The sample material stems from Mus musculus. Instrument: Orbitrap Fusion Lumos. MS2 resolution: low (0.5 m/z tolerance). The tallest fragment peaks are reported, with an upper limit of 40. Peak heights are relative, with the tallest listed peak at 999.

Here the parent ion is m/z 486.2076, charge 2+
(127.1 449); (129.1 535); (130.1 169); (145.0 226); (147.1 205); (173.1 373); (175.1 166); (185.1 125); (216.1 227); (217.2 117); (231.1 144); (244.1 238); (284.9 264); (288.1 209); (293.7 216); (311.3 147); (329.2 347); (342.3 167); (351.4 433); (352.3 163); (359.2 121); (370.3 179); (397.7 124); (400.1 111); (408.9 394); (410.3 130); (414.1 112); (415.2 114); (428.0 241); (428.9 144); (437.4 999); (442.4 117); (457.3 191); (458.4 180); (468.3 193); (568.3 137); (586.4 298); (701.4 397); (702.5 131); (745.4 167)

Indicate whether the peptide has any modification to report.
Yes, it is modified: phosphorylation on S7.

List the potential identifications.
1. GDDEKLS[+79.9663]K (confidence 0.99)

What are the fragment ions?
129.1 is y1-H2O, 145.0 is a2, 147.1 is y1, 173.1 is b2, 216.1 is y2-H3PO4, 288.1 is b3, 329.2 is y3-H3PO4, 351.4 is y6-H3PO4 2+, 408.9 is y7-H3PO4 2+, 437.4 is parent-H3PO4 2+, 457.3 is y4-H3PO4, 586.4 is y5-H3PO4, 701.4 is y6-H3PO4, 702.5 is y6-H3PO4 iso1

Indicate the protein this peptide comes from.
Sodium channel protein type 9 subunit alpha (Scn9a, Q62205), residues 494 to 501.

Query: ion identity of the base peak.
It is parent-H3PO4 2+ at m/z 437.4: the whole peptide after loss of phosphoric acid.

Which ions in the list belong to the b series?
b2 and b3.

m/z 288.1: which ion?
The ion b3 gives the peak at m/z 288.1; it corresponds to the first 3 residues (GDD), charge 1+.